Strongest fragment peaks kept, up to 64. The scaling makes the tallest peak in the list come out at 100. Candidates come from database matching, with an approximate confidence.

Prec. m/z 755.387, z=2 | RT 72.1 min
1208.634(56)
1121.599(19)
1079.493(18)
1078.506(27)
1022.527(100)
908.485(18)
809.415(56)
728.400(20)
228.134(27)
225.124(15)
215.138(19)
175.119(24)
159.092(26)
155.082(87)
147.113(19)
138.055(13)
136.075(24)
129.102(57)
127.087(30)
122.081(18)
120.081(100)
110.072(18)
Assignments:
175.119: y1
809.415: y6
908.485: y7
1022.527: y8
1121.599: y9
1208.634: y10
155.082: b2
127.087: a2
215.138: internal TI
120.081: imm(F)
136.075: imm(Y)
Candidate sequences:
1) GPFSVNVEQTIYR (very strong, 99%)
Elemental formula: C68H104N18O21; Calculated monoisotopic mass: 1508.7623 Da; Bond coverage: 7 of 12; Residues the ladder does not order: G1-P2, E8-Y12

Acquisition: Taxon: Solanum lycopersicum. Experimental condition: strain: Micro-Tom; material: stamens from 10 mm floral buds. Digestion enzyme: trypsin. The peptides were measured on Q Exactive.